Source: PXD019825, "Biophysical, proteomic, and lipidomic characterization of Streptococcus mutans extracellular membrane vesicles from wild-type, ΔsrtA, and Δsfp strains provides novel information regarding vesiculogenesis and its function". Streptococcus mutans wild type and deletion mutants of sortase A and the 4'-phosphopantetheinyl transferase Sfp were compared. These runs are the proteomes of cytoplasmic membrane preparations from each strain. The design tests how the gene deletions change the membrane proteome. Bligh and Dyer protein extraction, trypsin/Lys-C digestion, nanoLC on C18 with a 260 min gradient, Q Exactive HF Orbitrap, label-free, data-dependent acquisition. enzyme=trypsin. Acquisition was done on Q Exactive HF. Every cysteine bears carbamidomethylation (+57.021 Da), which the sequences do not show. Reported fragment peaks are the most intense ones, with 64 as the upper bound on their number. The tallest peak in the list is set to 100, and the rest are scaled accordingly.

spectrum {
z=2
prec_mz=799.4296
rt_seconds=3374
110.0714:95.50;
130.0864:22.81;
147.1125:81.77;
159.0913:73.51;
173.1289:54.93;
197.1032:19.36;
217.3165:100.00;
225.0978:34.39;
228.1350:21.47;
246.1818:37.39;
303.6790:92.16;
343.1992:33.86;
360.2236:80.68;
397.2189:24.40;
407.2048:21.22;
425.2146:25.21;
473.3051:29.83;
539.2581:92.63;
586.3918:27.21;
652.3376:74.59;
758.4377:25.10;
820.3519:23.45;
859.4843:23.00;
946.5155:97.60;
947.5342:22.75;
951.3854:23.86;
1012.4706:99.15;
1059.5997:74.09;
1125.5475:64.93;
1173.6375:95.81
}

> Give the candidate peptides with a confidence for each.
SLSHNLSTGDLLNVK (confidence 0.99)

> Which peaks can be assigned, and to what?
110.07 is Imm-H, 130.09 is y1-NH3, 147.11 is y1, 173.13 is a2, 197.10 is int. SH-CO, 225.10 is int. SH, 228.14 is int. NL, 246.18 is y2, 343.20 is y3-NH3, 360.22 is y3, 397.22 is a4, 407.20 is b4-H2O, 425.21 is b4, 473.31 is y4, 539.26 is b5, 586.39 is y5, 652.34 is b6, 758.44 is y7, 859.48 is y8, 946.52 is y9, 1012.47 is b10, 1059.60 is y10, 1125.55 is b11, 1173.64 is y11

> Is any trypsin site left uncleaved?
The peptide contains none.